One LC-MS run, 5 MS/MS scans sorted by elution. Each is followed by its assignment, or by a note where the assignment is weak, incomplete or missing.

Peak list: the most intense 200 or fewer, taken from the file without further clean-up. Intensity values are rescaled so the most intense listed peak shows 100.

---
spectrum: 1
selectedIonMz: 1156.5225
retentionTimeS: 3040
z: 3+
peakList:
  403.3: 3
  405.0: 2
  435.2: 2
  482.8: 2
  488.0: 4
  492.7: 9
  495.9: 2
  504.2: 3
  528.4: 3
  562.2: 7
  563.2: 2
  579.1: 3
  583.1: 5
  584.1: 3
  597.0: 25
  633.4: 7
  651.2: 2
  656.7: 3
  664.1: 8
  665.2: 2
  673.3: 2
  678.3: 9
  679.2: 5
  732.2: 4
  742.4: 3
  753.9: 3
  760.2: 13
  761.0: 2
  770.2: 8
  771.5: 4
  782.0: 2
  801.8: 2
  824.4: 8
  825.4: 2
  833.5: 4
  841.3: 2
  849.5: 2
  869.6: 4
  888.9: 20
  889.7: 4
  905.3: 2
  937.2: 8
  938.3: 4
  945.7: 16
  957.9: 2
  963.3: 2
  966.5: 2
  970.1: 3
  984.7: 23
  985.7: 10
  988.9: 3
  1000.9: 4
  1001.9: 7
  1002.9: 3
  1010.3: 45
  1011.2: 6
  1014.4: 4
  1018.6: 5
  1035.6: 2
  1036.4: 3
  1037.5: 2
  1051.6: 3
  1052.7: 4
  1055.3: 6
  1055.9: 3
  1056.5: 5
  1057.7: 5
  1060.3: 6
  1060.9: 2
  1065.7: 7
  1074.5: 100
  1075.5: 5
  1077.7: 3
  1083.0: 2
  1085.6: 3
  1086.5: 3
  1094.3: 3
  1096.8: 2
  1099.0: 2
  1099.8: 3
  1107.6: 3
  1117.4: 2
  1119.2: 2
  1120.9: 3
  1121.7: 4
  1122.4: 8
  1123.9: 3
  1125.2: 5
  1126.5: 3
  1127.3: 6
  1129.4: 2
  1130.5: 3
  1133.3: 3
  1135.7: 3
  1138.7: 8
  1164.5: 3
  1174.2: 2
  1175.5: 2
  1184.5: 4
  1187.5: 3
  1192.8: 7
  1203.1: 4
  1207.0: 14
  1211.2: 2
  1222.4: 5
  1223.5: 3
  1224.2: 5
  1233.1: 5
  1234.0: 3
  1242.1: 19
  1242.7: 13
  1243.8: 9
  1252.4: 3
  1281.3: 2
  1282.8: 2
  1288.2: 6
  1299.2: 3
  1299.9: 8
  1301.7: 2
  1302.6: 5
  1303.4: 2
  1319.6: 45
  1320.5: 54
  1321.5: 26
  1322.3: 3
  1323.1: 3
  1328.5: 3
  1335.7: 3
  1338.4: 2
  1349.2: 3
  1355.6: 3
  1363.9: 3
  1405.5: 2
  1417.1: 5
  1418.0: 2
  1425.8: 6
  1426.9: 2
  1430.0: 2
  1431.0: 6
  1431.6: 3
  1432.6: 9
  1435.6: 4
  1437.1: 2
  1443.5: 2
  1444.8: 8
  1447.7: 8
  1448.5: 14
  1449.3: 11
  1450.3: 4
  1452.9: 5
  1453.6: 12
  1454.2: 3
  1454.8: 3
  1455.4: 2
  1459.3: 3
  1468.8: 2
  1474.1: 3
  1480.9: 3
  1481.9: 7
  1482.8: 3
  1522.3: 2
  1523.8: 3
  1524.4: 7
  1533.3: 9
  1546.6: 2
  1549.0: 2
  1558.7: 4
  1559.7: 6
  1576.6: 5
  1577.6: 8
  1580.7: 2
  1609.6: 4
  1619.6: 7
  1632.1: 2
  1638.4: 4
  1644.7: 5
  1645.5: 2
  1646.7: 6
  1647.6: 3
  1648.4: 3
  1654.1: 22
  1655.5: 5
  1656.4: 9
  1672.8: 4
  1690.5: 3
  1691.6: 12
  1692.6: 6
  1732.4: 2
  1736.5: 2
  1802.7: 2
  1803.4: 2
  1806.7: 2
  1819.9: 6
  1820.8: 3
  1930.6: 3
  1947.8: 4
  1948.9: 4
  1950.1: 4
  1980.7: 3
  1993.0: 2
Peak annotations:
ion	m/z
y4	403.3
y5	504.2
y21++	1138.7
y22++	1207.0
y23++	1242.7
y24++	1299.9
y27++	1453.6
b4	633.4
b7++	492.7
b9++	597.0
b10	1355.6
b10++	678.3
b11++	760.2
b13++	888.9
b15++	1010.3
b17++	1122.4
b26++	1533.3
y15-NH3	1432.6
b14++ or y26+++	945.7
Peptide: (+304.21)-AADAHVDAHYYEQNEQPTGTCAACITGGNR (prob. 0.99)
Mods: a TMTpro tag on the N-terminus

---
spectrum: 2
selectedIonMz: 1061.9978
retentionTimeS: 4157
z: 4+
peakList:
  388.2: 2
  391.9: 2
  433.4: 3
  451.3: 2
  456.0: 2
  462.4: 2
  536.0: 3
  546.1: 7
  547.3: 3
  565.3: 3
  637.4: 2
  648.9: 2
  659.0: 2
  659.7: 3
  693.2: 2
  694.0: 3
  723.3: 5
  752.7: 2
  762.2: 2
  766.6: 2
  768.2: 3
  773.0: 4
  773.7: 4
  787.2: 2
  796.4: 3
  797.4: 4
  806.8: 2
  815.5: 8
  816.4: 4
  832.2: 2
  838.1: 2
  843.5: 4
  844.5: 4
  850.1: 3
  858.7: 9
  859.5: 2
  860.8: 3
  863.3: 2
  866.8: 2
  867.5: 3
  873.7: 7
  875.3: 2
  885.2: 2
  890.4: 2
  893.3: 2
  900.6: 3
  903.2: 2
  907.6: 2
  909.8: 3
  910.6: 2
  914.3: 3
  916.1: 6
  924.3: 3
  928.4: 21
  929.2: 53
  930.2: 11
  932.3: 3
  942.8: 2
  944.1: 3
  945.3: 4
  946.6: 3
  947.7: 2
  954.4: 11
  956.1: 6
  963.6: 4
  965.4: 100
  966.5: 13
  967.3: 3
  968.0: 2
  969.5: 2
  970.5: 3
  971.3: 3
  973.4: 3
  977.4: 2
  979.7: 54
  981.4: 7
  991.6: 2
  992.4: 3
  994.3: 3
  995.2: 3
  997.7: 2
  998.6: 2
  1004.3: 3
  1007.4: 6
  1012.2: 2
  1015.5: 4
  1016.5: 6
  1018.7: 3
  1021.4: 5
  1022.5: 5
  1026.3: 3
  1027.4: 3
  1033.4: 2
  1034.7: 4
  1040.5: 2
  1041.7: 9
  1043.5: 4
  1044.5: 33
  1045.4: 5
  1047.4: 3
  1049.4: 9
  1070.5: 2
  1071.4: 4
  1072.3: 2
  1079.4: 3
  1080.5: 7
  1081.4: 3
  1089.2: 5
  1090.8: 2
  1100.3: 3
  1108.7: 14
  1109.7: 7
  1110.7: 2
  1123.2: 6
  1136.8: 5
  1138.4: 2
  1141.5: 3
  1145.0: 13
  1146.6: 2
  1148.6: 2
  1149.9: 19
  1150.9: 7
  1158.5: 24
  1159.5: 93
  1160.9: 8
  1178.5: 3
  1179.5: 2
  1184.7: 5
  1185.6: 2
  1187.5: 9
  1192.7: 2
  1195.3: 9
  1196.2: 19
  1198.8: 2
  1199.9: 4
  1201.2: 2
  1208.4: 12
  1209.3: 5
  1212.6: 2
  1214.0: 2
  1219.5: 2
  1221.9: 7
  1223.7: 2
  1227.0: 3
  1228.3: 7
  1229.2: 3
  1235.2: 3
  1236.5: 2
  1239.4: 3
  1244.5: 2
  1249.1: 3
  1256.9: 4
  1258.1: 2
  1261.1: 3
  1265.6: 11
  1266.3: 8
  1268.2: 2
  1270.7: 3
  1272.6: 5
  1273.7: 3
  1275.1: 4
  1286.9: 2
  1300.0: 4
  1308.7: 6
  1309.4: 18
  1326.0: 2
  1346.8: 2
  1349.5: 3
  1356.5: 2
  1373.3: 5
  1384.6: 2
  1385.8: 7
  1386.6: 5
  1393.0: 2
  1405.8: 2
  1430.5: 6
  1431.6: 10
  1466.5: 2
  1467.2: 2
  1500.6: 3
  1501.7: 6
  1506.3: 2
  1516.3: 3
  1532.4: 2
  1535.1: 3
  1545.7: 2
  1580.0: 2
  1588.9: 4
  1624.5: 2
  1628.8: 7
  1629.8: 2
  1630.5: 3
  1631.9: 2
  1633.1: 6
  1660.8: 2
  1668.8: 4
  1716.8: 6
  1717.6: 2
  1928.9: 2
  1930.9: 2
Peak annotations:
ion	m/z
y12++	815.5
y14++	928.4
y18++	1158.5
y19++	1208.4
y20++	1265.6
y21++	1309.4
y23+++	954.4
b4	796.4
b8	1272.6
b9	1385.8
b10	1500.6
b11	1628.8
b12++	858.7
b14++	965.4
b17++	1145.0
b18++	1195.3
y8-H2O	1159.5
y18-H2O++ or y18-NH3++	1149.9
b8 isotope	1273.7
b9 isotope	1386.6
Peptide: (+304.21)-QISYNC(+57.02)SDLDQSN(+0.98)VTEETPEGEEHPVADTENK(+304.21) (prob. 0.40) / (+304.21)-QISYN(+0.98)C(+57.02)SDLDQSNVTEETPEGEEHPVADTENK(+304.21) (prob. 0.15) / (+304.21)-QISYNC(+57.02)SDLDQSNVTEETPEGEEHPVADTENK(+304.21) as its M+1 isotope (prob. 0.15) / (+304.21)-QISYNC(+57.02)SDLDQ(+0.98)SNVTEETPEGEEHPVADTENK(+304.21) (prob. 0.10)

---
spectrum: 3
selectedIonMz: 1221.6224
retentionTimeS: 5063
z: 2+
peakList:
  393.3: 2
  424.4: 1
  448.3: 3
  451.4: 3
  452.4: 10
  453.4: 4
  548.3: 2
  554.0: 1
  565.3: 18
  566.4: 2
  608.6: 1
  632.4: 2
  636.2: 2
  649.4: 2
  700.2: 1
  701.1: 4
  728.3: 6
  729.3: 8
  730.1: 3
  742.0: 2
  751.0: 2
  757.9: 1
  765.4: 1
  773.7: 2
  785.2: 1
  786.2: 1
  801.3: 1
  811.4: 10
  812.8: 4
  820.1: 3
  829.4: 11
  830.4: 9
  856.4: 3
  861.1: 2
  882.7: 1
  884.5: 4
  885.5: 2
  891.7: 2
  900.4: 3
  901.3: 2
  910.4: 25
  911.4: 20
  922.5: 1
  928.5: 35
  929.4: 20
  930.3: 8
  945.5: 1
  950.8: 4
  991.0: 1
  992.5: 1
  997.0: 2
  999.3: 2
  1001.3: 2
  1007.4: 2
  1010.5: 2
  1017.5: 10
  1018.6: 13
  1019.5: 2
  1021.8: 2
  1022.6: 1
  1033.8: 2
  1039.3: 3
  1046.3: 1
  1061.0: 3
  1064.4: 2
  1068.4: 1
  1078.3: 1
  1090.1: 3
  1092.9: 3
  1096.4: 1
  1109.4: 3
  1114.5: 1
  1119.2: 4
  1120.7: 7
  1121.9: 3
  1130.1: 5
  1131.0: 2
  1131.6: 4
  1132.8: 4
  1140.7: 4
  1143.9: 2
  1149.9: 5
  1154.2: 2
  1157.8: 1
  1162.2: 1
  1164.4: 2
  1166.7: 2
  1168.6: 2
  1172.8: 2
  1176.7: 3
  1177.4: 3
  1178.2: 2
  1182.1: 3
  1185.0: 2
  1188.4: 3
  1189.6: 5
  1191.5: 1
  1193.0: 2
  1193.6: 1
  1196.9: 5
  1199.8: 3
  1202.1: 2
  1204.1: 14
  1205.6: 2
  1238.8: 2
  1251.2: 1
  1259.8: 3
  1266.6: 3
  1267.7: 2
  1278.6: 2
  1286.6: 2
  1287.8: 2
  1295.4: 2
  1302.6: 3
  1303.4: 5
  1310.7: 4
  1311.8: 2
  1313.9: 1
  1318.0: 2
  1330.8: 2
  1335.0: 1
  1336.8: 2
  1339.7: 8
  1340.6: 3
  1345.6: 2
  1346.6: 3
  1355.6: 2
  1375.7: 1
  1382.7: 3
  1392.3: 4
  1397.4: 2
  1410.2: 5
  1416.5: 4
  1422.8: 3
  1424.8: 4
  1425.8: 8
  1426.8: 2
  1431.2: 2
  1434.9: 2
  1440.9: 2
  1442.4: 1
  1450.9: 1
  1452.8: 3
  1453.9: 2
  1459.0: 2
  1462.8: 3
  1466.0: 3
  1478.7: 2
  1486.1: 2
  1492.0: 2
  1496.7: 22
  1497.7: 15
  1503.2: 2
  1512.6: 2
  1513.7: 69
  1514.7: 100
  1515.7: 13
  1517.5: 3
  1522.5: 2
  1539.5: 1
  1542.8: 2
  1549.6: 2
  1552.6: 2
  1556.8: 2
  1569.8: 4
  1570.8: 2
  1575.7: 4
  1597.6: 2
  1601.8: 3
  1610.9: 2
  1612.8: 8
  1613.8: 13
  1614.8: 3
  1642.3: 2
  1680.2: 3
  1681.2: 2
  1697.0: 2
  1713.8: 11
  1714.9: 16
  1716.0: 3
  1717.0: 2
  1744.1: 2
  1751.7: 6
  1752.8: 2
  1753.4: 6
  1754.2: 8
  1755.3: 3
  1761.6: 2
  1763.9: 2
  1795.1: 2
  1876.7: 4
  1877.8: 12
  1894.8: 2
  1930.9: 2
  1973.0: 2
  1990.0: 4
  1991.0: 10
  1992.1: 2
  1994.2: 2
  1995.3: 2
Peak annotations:
ion	m/z
y4	448.3
y10	1017.5
y11	1131.6
y13	1302.6
y15	1513.7
y16	1612.8
y17	1713.8
y19	1990.0
b1	452.4
b2	565.3
b4	829.4
b5	928.5
b9	1310.7
b10	1424.8
y15-NH3	1496.7
b4-H2O	811.4
b5-H2O	910.4
a8	1168.6
b1 isotope	453.4
b5 isotope	929.4
b9 isotope	1311.8
y15-NH3 isotope	1497.7
Peptide: (+304.21)-FLYTVPNGNNPTGNSLTGDR as its M+1 isotope (prob. 0.99)
Mods: a TMTpro tag on the N-terminus

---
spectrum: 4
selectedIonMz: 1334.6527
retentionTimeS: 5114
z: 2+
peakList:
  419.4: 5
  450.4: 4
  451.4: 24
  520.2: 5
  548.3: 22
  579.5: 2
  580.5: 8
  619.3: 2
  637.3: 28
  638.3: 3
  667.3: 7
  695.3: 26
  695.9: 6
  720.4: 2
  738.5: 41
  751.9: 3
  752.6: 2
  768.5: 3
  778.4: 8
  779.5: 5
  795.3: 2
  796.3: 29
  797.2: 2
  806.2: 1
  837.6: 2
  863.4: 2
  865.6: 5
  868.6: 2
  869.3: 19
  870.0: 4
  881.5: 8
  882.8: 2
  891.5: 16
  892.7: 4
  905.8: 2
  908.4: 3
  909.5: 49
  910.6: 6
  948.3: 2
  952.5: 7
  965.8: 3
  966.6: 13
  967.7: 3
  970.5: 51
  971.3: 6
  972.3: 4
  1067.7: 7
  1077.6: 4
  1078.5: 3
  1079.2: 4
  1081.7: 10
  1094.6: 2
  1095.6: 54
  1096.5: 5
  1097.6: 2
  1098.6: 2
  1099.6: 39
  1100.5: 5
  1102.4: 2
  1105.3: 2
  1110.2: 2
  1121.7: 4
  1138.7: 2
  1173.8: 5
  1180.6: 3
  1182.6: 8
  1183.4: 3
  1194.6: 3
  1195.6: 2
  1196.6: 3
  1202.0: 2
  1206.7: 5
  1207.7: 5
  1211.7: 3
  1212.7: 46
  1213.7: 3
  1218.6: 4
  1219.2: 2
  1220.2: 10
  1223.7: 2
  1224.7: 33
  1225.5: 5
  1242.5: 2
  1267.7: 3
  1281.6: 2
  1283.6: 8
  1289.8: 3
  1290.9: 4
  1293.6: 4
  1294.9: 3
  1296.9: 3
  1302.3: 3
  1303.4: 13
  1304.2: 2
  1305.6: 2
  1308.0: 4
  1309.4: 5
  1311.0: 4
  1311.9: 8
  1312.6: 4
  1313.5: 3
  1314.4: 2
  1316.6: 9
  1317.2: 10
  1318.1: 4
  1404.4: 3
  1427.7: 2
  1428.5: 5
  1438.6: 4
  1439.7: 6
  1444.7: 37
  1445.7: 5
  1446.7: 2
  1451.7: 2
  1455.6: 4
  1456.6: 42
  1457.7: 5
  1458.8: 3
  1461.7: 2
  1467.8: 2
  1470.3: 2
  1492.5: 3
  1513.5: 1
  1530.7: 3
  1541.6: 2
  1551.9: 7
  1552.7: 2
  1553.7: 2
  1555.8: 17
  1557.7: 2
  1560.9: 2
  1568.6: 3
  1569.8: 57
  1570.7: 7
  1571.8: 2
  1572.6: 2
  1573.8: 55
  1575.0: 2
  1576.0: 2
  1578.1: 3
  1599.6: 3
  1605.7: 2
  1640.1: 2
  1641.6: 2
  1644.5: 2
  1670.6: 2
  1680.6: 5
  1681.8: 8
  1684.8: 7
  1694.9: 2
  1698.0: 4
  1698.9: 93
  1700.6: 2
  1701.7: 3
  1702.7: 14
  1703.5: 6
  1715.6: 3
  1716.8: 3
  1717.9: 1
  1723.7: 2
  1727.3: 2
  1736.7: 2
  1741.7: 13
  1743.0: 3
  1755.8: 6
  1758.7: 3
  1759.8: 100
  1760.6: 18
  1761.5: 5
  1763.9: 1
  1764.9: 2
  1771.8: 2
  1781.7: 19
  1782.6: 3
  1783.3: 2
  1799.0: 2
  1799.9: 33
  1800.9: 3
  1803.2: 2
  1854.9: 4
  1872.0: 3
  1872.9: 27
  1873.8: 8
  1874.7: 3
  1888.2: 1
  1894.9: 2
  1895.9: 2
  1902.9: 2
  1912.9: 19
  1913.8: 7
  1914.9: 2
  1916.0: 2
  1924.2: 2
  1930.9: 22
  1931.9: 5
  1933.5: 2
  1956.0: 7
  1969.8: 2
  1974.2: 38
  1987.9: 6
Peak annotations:
ion	m/z
y1	451.4
y2	580.5
y3	637.3
y4	738.5
y5	869.3
y6	970.5
y7	1099.6
y8	1212.7
y10	1444.7
y11	1573.8
y12	1702.7
y13	1759.8
y14	1872.9
y15	1974.2
b1	419.4
b2	548.3
b3	695.3
b4	796.3
b5	909.5
b6	966.6
b7	1095.6
b8	1224.7
b10	1456.6
b11	1569.8
b12	1698.9
b13	1799.9
b14	1930.9
y4-H2O	720.4
y6-H2O	952.5
y7-H2O	1081.7
y8-H2O	1194.6
y11-H2O	1555.8
y12-H2O	1684.8
y13-H2O	1741.7
y14-H2O	1854.9
y15-H2O	1956.0
b4-H2O	778.4
b5-H2O	891.5
b7-H2O	1077.6
b8-H2O	1206.7
b10-H2O	1438.6
b10-NH3	1439.7
b12-NH3	1681.8
b13-H2O	1781.7
b14-H2O	1912.9
a3	667.3
a4	768.5
a5	881.5
a8	1196.6
y3 isotope	638.3
b4 isotope	797.2
b5 isotope	910.6
b6 isotope	967.7
y6 isotope	971.3
b7 isotope	1096.5
y7 isotope	1100.5
y8 isotope	1213.7
y10 isotope	1445.7
b10 isotope	1457.7
b11 isotope	1570.7
y11 isotope	1575.0
y12 isotope	1703.5
y13 isotope	1760.6
b13-H2O isotope	1782.6
b13 isotope	1800.9
y14 isotope	1873.8
b14 isotope	1931.9
Peptide: (+304.21)-NEFTLGEECELETMTGEK(+304.21) (prob. 0.99)
Mods: a TMTpro tag on the N-terminus and a TMTpro tag on K18

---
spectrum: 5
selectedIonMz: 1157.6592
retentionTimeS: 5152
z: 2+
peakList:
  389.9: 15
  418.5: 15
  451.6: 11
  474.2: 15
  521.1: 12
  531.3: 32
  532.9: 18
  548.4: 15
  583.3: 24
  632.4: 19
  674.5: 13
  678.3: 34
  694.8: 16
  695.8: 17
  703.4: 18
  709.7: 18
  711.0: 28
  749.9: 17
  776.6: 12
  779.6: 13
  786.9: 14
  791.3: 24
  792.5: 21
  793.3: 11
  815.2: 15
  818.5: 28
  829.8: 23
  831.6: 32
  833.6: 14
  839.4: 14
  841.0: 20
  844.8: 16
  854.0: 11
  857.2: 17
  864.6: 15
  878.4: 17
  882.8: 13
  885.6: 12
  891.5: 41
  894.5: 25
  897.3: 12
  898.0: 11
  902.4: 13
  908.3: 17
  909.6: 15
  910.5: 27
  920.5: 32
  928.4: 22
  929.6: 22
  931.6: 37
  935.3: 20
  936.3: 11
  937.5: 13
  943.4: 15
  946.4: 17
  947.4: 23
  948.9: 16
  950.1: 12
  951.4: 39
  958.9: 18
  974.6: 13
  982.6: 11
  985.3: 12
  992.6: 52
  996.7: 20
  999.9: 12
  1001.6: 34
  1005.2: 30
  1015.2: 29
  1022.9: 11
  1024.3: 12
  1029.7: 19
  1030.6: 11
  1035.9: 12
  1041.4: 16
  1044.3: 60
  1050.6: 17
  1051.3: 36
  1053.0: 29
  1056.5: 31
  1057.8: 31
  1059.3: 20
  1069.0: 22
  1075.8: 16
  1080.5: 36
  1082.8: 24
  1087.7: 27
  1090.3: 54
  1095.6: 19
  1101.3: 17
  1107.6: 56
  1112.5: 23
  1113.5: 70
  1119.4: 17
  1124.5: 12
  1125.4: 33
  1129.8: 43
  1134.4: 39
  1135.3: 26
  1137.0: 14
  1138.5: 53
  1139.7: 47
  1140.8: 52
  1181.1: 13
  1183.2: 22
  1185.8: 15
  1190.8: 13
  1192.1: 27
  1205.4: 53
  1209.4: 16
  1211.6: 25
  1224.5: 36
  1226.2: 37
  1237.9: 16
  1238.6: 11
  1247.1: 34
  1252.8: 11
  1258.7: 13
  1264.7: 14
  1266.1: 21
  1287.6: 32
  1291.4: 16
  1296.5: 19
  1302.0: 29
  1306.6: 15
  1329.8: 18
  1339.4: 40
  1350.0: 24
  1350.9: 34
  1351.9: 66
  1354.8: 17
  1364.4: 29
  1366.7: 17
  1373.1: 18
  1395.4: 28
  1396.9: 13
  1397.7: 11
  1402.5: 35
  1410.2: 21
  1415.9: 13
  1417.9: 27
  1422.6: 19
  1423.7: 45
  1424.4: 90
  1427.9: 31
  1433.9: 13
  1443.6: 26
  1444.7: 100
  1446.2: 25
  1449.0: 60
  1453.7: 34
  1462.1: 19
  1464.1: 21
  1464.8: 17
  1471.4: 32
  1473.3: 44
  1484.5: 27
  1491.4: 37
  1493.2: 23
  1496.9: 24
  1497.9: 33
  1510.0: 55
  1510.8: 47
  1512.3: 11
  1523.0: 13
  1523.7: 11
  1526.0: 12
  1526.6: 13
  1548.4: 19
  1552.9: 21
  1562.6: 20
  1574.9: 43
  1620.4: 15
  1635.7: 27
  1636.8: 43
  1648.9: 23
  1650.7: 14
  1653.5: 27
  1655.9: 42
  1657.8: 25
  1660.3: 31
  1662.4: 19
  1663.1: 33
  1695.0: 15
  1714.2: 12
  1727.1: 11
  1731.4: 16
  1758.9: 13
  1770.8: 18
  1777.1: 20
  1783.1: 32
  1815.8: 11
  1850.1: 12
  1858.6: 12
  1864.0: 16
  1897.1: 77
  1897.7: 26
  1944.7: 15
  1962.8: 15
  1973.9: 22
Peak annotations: none made
Peptide: no reliable match

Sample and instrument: Material from Mus musculus was analysed. Mouse liver proteins digested with trypsin, peptides labelled with TMTpro 16-plex, pooled 1:1 across channels, C18 SPE; Orbitrap Eclipse LC-MS with hrMS2, SPS-MS3 or RTS-MS3 acquisition, with or without FAIMS. Sample conditions: material: liver; mixed channels: liver from 8 mouse strains (129S1/SvImJ, A/J, C57BL/6J, CAST/EiJ, NOD/ShiLtJ, NZO/HlLtJ, PWK/PhJ, WSB/EiJ). Enzyme used for proteolysis: trypsin. Spectra from Orbitrap Eclipse, fragmentation method CID. The fragment scans are low resolution (about ±0.5 m/z).